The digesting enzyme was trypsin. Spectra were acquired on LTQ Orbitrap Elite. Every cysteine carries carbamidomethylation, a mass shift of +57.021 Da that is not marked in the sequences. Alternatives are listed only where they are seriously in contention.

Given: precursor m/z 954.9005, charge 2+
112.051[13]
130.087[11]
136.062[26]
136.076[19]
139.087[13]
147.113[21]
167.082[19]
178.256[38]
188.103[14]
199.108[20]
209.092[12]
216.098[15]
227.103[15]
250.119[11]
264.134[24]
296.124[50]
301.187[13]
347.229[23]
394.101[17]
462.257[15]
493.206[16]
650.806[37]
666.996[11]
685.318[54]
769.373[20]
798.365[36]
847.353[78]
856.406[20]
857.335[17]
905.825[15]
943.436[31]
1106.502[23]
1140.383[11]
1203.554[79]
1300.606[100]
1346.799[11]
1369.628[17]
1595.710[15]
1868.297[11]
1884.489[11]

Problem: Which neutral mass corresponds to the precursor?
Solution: Taking the proton mass 1.00728 off the m/z and then multiplying by 2 gives 1907.786 Da.

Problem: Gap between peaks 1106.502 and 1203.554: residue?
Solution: Here the gap is 97.052, a match for proline (P) with its residue mass of 97.053.

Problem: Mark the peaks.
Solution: y(12) at 1300.606; y(11) at 1203.554; y(15)++ at 847.353; y(13)-H3PO4++ at 685.318; b(3)-NH3 at 296.124; y(12)++ at 650.806; y(15)-H3PO4++ at 798.365; y(9) at 943.436; y(3) at 347.229; y(10) at 1106.502; y(1) at 147.113; y(7) at 769.373; y(8) at 856.406; internal-TP at 199.108; Imm-Y at 136.076; y(13)-H3PO4 at 1369.628; internal-PES(ph) at 394.101; y(4) at 462.257; y(15)-H3PO4 at 1595.710; b(2) at 216.098; internal-PE at 227.103; a(2) at 188.103; internal-PE-H2O at 209.092; y(1)-NH3 at 130.087

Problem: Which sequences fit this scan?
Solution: NTPES(ph)PPYSSGSYDSIK 99%

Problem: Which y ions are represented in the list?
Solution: y1, y3, y4, y7, y8, y9, y10, y11, y12 and y15.

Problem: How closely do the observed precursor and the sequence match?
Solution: The calculated value is m/z 954.8986, and the resulting error is +2.0 ppm.

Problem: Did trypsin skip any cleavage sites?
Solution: It has none.

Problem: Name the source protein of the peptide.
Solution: Nucleolar protein 4-like (Nol4l, Q6DIB4), residues 185 to 201.